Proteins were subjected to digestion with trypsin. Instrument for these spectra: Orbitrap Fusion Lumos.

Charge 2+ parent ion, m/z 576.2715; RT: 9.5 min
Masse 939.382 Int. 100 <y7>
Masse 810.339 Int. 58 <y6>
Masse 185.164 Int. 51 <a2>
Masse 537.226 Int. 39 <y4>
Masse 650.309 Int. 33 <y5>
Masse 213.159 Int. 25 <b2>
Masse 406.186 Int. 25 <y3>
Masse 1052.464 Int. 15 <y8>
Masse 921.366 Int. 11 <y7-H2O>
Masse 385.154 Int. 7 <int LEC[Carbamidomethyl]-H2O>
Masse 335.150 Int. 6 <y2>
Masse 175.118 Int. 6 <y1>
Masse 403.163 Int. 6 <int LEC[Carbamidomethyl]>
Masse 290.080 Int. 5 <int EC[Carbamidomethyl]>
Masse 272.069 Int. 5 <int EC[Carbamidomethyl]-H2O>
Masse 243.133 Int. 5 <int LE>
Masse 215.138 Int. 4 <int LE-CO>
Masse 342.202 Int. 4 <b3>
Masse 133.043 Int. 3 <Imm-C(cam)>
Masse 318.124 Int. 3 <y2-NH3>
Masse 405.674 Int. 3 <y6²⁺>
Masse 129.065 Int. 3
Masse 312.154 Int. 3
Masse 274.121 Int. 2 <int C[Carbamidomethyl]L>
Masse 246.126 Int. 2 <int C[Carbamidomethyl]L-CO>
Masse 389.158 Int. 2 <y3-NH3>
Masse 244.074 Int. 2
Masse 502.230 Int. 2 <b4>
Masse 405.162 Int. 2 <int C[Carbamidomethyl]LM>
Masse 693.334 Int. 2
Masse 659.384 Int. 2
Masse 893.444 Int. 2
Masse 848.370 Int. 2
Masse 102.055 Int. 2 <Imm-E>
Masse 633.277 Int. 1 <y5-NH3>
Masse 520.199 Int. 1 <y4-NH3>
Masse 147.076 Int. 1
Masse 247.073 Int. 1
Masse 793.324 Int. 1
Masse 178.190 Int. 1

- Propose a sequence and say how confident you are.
  VLEC[Carbamidomethyl]LMAC[Carbamidomethyl]R
Confidence: 0.99

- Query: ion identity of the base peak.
  Peak m/z 939.382 -> y7: the last 7 residues (ECLMACR), charge 1+.

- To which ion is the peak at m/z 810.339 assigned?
  The ion observed at m/z 810.339 is y6. It represents the last 6 residues (CLMACR), charge 1+.

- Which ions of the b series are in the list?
  b2, b3 and b4.

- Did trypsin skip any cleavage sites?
  The peptide contains none.